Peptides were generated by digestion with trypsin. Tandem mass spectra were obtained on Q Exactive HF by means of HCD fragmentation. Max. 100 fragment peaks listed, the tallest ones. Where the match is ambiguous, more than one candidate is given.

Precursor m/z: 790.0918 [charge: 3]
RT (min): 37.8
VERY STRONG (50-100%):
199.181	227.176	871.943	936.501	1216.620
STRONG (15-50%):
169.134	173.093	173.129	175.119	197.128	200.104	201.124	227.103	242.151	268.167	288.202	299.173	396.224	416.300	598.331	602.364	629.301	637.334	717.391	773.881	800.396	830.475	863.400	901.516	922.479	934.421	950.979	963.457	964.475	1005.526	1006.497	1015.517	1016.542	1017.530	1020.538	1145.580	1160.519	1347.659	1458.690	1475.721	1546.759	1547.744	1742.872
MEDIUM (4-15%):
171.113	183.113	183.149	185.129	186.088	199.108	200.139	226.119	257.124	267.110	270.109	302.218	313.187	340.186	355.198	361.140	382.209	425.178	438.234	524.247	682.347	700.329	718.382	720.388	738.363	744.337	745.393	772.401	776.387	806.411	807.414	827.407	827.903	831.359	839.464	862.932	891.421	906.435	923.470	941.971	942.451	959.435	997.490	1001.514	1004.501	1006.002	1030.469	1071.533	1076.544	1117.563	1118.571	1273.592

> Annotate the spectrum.
y3	416.300
y5	602.364
y6	717.391
y7	830.475
y8	901.516
y9	1016.542
y10	1145.580
y11	1216.620
y12	1347.659
y13	1475.721
y13++	738.363
y14	1546.759
y14++	773.881
y16	1742.872
y16++	871.943
y18++	950.979
b2	227.176
y3-NH3++	200.139
y13-NH3	1458.690
y16-H2O++	862.932
y18-H2O++	941.971
y19-H2O++	1006.002
y19-NH3++	1006.497
a2	199.181
internal-PV-CO	169.134
internal-VA	171.113
internal-AI	185.129
internal-QG	186.088
internal-PV	197.128
internal-TP	199.108
internal-AQ	200.104
internal-LQ	242.151
internal-PVA	268.167
internal-LQG	299.173
internal-GTPV	355.198
internal-PVAQ	396.224

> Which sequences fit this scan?
ILLQGTPVAQMAEDAIDAN(+0.98)RLK
Confidence: 98%

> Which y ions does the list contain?
y3, y5, y6, y7, y8, y9, y10, y11, y12, y13, y14, y16 and y18.

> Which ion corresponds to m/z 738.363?
The peak at m/z 738.363 belongs to y13++, i.e. the last 13 residues (QMAEDAIDANRLK), charge 2+.